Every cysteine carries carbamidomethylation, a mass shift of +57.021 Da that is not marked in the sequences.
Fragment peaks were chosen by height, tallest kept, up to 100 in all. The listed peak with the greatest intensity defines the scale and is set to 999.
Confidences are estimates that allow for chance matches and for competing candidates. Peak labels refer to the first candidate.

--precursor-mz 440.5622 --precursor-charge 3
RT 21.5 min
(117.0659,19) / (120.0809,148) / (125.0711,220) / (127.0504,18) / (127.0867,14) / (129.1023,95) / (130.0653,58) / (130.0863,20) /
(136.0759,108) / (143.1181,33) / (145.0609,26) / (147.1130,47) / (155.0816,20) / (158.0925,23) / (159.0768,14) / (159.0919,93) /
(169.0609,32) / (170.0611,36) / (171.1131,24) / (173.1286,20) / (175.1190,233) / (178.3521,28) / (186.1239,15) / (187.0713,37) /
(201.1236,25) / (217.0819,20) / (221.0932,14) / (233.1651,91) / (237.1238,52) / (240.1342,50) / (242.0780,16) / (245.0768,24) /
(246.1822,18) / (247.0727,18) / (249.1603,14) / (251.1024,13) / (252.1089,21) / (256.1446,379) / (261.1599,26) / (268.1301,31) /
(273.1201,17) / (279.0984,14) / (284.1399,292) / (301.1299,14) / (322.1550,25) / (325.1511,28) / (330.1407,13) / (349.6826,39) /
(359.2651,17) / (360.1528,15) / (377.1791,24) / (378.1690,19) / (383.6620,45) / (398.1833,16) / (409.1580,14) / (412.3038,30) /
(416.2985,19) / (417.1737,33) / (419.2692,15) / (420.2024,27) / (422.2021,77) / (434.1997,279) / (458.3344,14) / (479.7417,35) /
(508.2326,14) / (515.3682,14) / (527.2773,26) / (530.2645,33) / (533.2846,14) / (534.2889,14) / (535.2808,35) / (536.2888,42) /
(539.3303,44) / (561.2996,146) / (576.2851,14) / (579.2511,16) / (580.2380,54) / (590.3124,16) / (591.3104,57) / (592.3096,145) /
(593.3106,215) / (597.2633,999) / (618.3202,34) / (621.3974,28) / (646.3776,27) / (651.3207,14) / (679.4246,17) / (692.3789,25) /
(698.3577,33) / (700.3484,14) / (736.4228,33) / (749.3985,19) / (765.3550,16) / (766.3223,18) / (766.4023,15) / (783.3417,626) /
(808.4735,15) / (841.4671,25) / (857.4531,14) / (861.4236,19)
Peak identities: 175.12 [y(1) +R]; 561.30 [y(5)]; 698.36 [y(6) +H]; 349.68 [y(6)^2]; 861.42 [y(7) +Y]; 479.74 [y(8)^2 +P]; 530.26 [y(9)^2 +T]; 261.16 [b(2) +FL]; 158.09 [y(1)-17]; 233.17 [a(2)]; 120.08 [immonium F]; 136.08 [immonium Y]
Peptide: FLTPYHPTTSR
How sure: firm
Modified residues: none
Error: -1.7 ppm
Matched intensity: 15%
Cleavages seen: 6 of 10
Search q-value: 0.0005
Order not shown by the fragments: F1-L2, P7-S10

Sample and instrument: Sample: Arabidopsis thaliana. Recorded for this sample: material: whole seedlings; time: 11 days old. Protein cleavage by trypsin. MS instrument: Orbitrap Fusion Lumos | fragmentation: HCD.